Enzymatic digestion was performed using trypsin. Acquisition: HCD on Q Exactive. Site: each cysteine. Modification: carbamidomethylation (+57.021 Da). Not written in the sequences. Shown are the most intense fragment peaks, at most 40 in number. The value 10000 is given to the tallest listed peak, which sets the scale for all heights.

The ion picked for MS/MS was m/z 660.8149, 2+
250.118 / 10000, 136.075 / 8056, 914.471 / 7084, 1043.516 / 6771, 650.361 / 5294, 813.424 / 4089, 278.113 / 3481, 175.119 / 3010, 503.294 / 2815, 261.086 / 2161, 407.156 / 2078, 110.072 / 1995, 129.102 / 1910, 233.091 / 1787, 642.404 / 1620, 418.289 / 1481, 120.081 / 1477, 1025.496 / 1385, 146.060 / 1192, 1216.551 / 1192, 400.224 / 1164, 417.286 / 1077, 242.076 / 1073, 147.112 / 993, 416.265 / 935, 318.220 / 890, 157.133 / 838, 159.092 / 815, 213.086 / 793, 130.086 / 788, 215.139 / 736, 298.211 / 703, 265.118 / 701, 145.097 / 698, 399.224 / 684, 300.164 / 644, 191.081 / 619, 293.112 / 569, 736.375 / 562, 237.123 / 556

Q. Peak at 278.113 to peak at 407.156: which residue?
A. Subtraction gives 129.043, which matches the residue mass of glutamate (E) (129.043).

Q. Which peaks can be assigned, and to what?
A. 175.12 [y(1) +R] | 416.27 [y(4) +VAA] | 503.29 [y(5) +S] | 650.36 [y(6) +F] | 813.42 [y(7) +Y] | 914.47 [y(8) +T] | 1043.52 [y(9) +E] | 278.11 [b(2) +NY] | 407.16 [b(3) +E] | 300.16 [y(3)-NH3] | 1025.50 [y(9)-H2O] | 261.09 [b(2)-NH3] | 250.12 [a(2)] | 237.12 [internal-TY-CO] | 265.12 [internal-TY] | 293.11 [internal-YE] | 120.08 [imm F] | 136.08 [imm Y]

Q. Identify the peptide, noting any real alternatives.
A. NYETYFSVAAR (confidence 0.99)